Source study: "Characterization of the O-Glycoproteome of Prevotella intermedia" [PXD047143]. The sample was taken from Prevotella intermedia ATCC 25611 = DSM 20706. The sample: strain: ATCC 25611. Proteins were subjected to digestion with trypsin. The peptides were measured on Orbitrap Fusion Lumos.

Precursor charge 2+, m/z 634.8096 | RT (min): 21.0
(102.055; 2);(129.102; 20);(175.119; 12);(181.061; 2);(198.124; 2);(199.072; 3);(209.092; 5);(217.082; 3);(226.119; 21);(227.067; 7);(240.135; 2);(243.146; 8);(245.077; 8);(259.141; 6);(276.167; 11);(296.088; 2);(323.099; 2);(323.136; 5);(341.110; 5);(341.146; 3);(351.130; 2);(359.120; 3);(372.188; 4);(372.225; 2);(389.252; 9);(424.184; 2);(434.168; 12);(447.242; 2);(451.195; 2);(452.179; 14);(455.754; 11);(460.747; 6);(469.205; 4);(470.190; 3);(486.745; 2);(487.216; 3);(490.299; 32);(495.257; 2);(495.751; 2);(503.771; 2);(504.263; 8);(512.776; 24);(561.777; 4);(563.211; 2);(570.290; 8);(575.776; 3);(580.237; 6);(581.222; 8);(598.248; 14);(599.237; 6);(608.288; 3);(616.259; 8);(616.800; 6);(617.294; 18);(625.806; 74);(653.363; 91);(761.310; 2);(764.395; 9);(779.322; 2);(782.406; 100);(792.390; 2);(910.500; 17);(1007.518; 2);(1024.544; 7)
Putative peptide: DEGGKEYTITR - 90%; else EDGGKEYTITR - 10%
These differ by one swap of neighbours.
Modifications: none | Chemical formula: C53H85N15O21 | Precursor mass error: +0.2 ppm | Intensity explained: 75% | Bonds covered: 8 of 10 | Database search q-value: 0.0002 | Source protein: Uncharacterized protein (CTI16_00210, A0AAJ3V9A7) | Position in protein: 175-185 | Species: Prevotella intermedia | Observed mass: 1267.605 Da | Specificity: one end was not made by the enzyme | Residues the ladder does not order: D1-E2
Peak assignments under the best match: 782.41 = y_6; 653.36 = y_5; 625.81 = precursor-H2O^2; 490.30 = y_4; 512.78 = y_9^2; 910.50 = y_7; 598.25 = b_6-H2O; 175.12 = y_1; 455.75 = y_7^2; 276.17 = y_2; 389.25 = y_3; 764.40 = y_6-H2O; 504.26 = y_9-NH3^2; 243.15 = int. GGK; 245.08 = b_2; 616.26 = b_6; 227.07 = b_2-H2O; 1024.54 = y_9; 599.24 = b_6-NH3; 259.14 = y_2-NH3; 341.11 = b_4-H2O; 469.21 = b_5-H2O; 372.19 = int. EGGK; 359.12 = b_4; 487.22 = b_5; 470.19 = b_5-NH3; 217.08 = a_2; 102.06 = immonium E; 779.32 = b_7; 761.31 = b_7-H2O; 447.24 = y_7-NH3^2; 503.77 = y_9-H2O^2; 372.23 = y_3-NH3; 1007.52 = y_9-NH3